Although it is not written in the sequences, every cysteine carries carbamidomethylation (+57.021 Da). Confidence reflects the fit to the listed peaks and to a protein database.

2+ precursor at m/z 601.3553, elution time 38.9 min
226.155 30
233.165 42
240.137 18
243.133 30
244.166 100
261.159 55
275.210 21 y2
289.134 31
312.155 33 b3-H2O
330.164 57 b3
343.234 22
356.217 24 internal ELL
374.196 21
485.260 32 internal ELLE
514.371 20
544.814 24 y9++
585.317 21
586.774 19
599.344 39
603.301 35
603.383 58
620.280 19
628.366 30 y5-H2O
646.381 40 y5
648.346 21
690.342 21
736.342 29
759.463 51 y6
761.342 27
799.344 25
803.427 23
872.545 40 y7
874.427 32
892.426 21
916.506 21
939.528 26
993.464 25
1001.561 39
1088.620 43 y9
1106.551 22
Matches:
1) LSELLEELKK: 0.98
Molecular formula: C54H96N12O18 | Calculated mass: 1200.6966 Da | Precursor mass error: -0.4 ppm | Matched intensity: 31% | Bonds covered: 5 of 9 | Order taken from the database: S2-E3, E6-L8

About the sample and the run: Sample from Arabidopsis thaliana. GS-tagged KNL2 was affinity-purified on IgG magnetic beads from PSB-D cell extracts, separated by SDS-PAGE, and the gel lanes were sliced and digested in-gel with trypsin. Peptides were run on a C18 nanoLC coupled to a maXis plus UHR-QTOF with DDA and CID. Sample details: extract: IgG bead affinity purification, in-gel tryptic digest. Proteolytic enzyme: trypsin. Data acquired on maXis.